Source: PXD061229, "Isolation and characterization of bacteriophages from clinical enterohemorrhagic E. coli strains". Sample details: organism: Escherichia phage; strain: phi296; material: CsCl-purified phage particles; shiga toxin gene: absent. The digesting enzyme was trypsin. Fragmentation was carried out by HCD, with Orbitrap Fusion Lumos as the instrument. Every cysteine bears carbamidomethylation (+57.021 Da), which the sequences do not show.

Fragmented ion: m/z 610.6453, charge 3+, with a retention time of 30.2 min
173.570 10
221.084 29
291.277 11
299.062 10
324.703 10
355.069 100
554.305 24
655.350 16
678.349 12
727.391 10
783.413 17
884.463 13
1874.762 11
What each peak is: y6 554.305, y7 655.350, y9 783.413, y10 884.463
Top hit: GPQGVQGPAGPTGATGPAGPR
Match confidence: low
Measured neutral mass: 1828.914 Da